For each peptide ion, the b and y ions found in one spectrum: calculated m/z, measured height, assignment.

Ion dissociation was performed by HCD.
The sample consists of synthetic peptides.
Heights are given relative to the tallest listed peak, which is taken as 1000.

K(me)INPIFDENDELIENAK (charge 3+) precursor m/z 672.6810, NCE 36
'147.113': 170 [y1]
'218.150': 240 [y2]
'256.202': 60 [b2]
'332.193': 520 [y3]
'370.245': 1000 [b3]
'461.235': 860 [y4]
'467.298': 280 [b4]
'574.320': 980 [y5]
'580.382': 940 [b5]
'600.798': 110 [b10++]
'687.404': 620 [y6]
'727.450': 430 [b6]
'816.446': 220 [y7]
'842.477': 850 [b7]
'931.473': 220 [y8]
'971.520': 250 [b8]
'1045.516': 120 [y9]
'1085.563': 40 [b9]
'1200.589': 180 [b10]
'1329.632': 90 [b11]

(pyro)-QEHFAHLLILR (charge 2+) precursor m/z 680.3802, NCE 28
'175.119': 310 [y1]
'288.203': 200 [y2]
'378.141': 1000 [b3]
'382.761': 40 [y6++]
'401.287': 230 [y3]
'418.279': 10 [y7++]
'423.698': 20 [b7++]
'480.240': 50 [b8++]
'491.813': 110 [y8++]
'514.371': 400 [y4]
'525.209': 650 [b4]
'536.782': 50 [b9++]
'560.343': 580 [y9++]
'596.246': 600 [b5]
'624.864': 10 [y10++]
'627.455': 510 [y5]
'733.305': 310 [b6]
'764.514': 860 [y6]
'835.551': 880 [y7]
'846.389': 190 [b7]
'959.473': 160 [b8]
'982.620': 400 [y8]
'1072.557': 120 [b9]
'1185.641': 60 [b10]

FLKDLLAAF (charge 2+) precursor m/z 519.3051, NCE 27
'166.086': 1000 [y1]
'237.123': 550 [y2]
'261.160': 60 [b2]
'308.160': 50 [y3]
'365.729': 10 [b6++]
'401.247': 60 [b7++]
'421.245': 10 [y4]
'436.766': 30 [b8++]
'504.282': 20 [b4]
'617.366': 40 [b5]
'730.450': 110 [b6]
'777.451': 100 [y7]
'801.487': 310 [b7]
'872.524': 210 [b8]
'890.535': 10 [y8]

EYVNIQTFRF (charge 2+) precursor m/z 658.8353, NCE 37
'166.086': 30 [y1]
'293.113': 480 [b2]
'322.187': 180 [y2]
'392.182': 60 [b3]
'469.256': 170 [y3]
'506.225': 30 [b4]
'570.303': 450 [y4]
'619.309': 20 [b5]
'698.362': 890 [y5]
'811.446': 460 [y6]
'925.489': 1000 [y7]
'1024.557': 510 [y8]
'1187.621': 30 [y9]

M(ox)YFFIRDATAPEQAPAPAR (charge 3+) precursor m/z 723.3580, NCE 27
'175.119': 30 [y1]
'256.153': 140 [y5++]
'291.672': 20 [y6++]
'311.106': 130 [b2]
'343.209': 90 [y3]
'414.246': 40 [y4]
'458.174': 130 [b3]
'468.749': 490 [y9++]
'495.231': 30 [b7++]
'504.267': 60 [y10++]
'511.299': 1000 [y5]
'530.750': 60 [b8++]
'581.273': 70 [b9++]
'582.336': 310 [y6]
'605.243': 30 [b4]
'616.792': 30 [b10++]
'665.318': 20 [b11++]
'710.394': 270 [y7]
'718.327': 20 [b5]
'725.873': 50 [y14++]
'729.840': 20 [b12++]
'782.416': 60 [y15++]
'793.869': 20 [b13++]
'829.388': 70 [b14++]
'839.437': 130 [y8]
'855.950': 210 [y16++]
'929.484': 270 [y17++]
'936.490': 520 [y9]
'989.455': 20 [b7]
'1007.527': 60 [y10]
'1011.016': 50 [y18++]
'1060.492': 50 [b8]
'1108.575': 30 [y11]
'1161.540': 120 [b9]
'1232.577': 550 [b10]
'1458.672': 50 [b12]
'1657.768': 20 [b14]

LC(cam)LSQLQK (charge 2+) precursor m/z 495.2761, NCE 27
'147.113': 90 [y1]
'274.122': 570 [b2]
'275.171': 70 [y2]
'387.206': 60 [b3]
'388.255': 70 [y3]
'438.734': 230 [y7++]
'516.314': 40 [y4]
'602.297': 30 [b5]
'603.346': 420 [y5]
'715.381': 20 [b6]
'716.430': 1000 [y6]
'876.461': 310 [y7]

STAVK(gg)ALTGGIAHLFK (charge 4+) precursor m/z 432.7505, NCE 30
'147.113': 330 [y1]
'189.087': 630 [b2]
'260.124': 240 [b3]
'272.666': 80 [y4++]
'294.181': 420 [y2]
'308.184': 210 [y5++]
'315.184': 90 [y9+++]
'359.193': 110 [b4]
'364.726': 150 [y6++]
'393.229': 310 [b7++]
'407.265': 300 [y3]
'421.748': 790 [y8++]
'457.270': 70 [y12+++]
'472.272': 1000 [y9++]
'490.293': 90 [y13+++]
'513.972': 50 [y14+++]
'528.814': 160 [y10++]
'544.324': 440 [y4]
'564.332': 180 [y11++]
'601.330': 50 [b5]
'615.361': 940 [y5]
'672.367': 180 [b6]
'685.401': 180 [y12++]
'728.445': 140 [y6]
'785.467': 440 [y7]
'842.488': 800 [y8]
'943.536': 560 [y9]
'1056.620': 100 [y10]
'1127.657': 50 [y11]

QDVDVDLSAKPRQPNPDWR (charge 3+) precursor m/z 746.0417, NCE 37
'175.119': 200 [y1]
'244.093': 180 [b2]
'343.161': 50 [b3]
'361.198': 1000 [y2]
'583.297': 100 [y9++]
'682.863': 40 [y11++]
'726.379': 120 [y12++]
'726.876': 80 [b13++]
'782.921': 290 [y13++]
'784.374': 50 [y6]
'840.434': 180 [y14++]
'889.968': 110 [y15++]
'912.432': 60 [y7]
'938.463': 30 [b17++]
'947.482': 170 [y16++]
'997.016': 70 [y17++]
'1054.530': 30 [y18++]

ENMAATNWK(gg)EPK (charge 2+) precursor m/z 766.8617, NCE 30
'147.113': 70 [y1]
'244.093': 850 [b2]
'244.166': 610 [y2]
'373.208': 150 [y3]
'375.133': 350 [b3]
'446.170': 170 [b4]
'458.238': 20 [y6++]
'508.762': 50 [y7++]
'517.208': 60 [b5]
'544.280': 50 [y8++]
'579.799': 50 [y9++]
'615.346': 280 [y4]
'645.319': 110 [y10++]
'801.425': 300 [y5]
'915.468': 440 [y6]
'918.377': 50 [b8]
'1016.516': 890 [y7]
'1087.553': 1000 [y8]
'1158.590': 640 [y9]
'1160.515': 20 [b9]
'1289.631': 190 [y10]

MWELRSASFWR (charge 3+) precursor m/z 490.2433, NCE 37
'175.119': 320 [y1]
'318.127': 40 [b2]
'361.198': 60 [y2]
'455.238': 60 [y7++]
'508.267': 60 [y3]
'511.780': 670 [y8++]
'576.301': 720 [y9++]
'595.299': 140 [y4]
'666.336': 130 [y5]
'669.341': 1000 [y10++]
'753.368': 310 [y6]
'961.456': 10 [b8]